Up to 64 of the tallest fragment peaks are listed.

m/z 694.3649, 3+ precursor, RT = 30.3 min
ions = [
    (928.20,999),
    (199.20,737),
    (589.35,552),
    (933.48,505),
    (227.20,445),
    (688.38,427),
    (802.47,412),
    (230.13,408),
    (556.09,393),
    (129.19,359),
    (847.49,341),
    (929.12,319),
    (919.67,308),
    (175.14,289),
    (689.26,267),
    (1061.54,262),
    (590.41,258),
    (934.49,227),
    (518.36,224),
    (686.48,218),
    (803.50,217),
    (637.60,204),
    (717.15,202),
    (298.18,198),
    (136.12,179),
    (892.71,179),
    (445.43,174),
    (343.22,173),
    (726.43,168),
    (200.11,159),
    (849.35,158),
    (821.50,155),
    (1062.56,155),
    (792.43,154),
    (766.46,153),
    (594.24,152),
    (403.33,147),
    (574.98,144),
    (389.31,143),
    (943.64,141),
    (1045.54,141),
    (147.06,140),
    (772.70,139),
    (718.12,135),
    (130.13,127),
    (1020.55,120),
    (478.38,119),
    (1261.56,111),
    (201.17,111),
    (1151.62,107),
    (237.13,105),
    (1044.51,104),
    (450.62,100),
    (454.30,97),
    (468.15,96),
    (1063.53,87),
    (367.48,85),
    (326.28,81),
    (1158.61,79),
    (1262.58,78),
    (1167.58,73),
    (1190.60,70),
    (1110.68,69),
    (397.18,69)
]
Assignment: IIAAKDHASIQMNVAEVDR
How sure: 0.99
Other possibilities: n/a
Modified residues: none
Precursor mass error: -0.3 ppm
Explained intensity: 51%
Precursor neutral mass: 2080.073 Da
Stretches of unproven order: A4-A8, V17-D18
Peak assignments:
m/z 928.20: y(17) 2+
m/z 199.20: a(2)
m/z 589.35: y(5)
m/z 933.48: y(8)
m/z 227.20: b(2)
m/z 688.38: y(6)
m/z 802.47: y(7)
m/z 175.14: y(1)
m/z 1061.54: y(9)
m/z 590.41: y(5) M+1
m/z 934.49: y(8) M+1
m/z 518.36: y(4)
m/z 298.18: b(3)
m/z 892.71: y(16) 2+
m/z 445.43: b(9)-H2O 2+
m/z 726.43: y(13)-H2O 2+
m/z 1062.56: y(9) M+1
m/z 574.98: b(11) 2+
m/z 389.31: y(3)
m/z 1020.55: b(10)
m/z 1261.56: y(11)
m/z 1044.51: y(9)-NH3
m/z 454.30: b(9) 2+
m/z 1262.58: y(11) M+1

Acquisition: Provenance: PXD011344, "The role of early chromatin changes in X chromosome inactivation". In terms of species, the sample is from Mus musculus. Nuclear extracts, anti-FLAG M2 magnetic bead IP, on-bead trypsin/LysC digestion, C18 StageTip desalting; nano-LC on 50 cm C18 column, 100 min gradient, Orbitrap Fusion with HCD fragmentation and ion trap MS2; label-free quantification. Sample details: strain: TX1072 female embryonic stem cell line or derived clone; material: embryonic stem cell nuclear extract; extract: anti-FLAG immunoprecipitation, on-bead digest. The peptides come from proteins digested with trypsin. The mass spectrometer used was Orbitrap Fusion, with HCD as the fragmentation method. Fragment m/z values are accurate only to about 0.5.